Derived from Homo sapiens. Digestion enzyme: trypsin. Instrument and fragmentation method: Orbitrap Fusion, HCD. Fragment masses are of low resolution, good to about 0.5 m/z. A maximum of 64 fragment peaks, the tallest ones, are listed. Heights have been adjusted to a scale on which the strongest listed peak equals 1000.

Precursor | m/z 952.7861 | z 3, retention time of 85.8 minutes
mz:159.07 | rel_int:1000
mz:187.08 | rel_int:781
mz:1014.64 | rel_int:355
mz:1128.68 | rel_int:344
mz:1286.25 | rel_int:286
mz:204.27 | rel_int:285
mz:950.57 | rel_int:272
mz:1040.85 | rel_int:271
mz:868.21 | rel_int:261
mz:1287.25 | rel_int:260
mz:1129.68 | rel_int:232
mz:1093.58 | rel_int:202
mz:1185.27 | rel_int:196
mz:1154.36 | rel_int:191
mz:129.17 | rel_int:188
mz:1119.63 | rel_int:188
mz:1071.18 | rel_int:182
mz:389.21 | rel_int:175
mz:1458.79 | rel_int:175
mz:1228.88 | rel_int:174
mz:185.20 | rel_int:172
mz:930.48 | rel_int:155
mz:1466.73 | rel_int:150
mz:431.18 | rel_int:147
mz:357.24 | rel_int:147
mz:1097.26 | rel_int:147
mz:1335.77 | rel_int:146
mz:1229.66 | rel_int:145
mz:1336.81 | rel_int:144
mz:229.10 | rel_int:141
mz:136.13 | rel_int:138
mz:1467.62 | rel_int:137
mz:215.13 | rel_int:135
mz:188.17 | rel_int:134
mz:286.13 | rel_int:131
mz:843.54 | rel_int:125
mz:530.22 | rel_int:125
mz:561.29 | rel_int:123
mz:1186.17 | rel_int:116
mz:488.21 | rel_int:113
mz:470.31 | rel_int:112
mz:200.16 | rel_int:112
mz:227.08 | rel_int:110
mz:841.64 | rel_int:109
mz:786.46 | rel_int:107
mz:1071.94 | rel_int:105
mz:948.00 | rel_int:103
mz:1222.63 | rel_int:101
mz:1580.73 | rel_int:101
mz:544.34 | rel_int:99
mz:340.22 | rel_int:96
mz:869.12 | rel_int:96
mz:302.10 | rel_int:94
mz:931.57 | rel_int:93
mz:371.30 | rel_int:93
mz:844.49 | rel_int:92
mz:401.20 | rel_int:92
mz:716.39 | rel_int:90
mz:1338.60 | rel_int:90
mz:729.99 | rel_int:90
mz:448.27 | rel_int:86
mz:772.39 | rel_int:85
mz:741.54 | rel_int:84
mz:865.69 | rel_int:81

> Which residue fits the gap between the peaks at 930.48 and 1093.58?
A difference of 163.10 is observed; it matches tyrosine (Y), residue mass 163.06.

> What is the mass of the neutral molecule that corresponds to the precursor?
(m/z − 1.00728) × 3 = 2855.336 Da.

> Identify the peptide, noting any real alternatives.
1. SVVDSLDIESMTIEDEYSGPKLEDGK, probability 0.99

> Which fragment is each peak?
129.17 y1-H2O
136.13 imm. Y
159.07 a2
187.08 b2
204.27 y2
286.13 b3
401.20 b4
431.18 y4-NH3
448.27 y4
470.31 b5-H2O
488.21 b5
561.29 y5
716.39 b7
786.46 y7
843.54 y8
930.48 y9
931.57 y9 M+1
1014.64 y18++
1071.18 y19++
1093.58 y10
1119.63 y20-H2O++
1128.68 y20++
1185.27 y21++
1222.63 y11
1228.88 y22++
1286.25 y23++
1335.77 y24++
1466.73 y13
1467.62 y13 M+1

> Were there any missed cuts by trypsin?
Yes, 1; the enzyme did not cut after K21.